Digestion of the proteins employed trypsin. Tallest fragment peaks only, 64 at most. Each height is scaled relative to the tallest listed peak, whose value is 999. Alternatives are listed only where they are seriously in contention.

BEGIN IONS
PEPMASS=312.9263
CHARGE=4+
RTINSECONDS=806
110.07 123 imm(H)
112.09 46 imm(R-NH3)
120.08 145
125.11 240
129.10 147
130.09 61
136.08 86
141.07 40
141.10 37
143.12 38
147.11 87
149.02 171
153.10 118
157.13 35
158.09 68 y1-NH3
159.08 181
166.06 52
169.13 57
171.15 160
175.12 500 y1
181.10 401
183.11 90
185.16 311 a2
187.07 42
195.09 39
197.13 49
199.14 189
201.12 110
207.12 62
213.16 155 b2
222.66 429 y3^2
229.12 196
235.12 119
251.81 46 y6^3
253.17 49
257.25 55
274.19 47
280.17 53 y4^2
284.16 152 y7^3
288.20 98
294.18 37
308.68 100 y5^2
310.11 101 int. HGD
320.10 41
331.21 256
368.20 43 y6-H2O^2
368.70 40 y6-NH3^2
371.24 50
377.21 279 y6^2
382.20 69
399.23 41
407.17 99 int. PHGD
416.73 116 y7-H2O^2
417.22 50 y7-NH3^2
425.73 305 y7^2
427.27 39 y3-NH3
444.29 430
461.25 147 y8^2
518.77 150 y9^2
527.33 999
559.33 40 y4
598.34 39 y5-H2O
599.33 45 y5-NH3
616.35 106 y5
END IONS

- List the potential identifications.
  VLDAPHGDLRR
Confidence: 99%

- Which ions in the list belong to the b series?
  b2.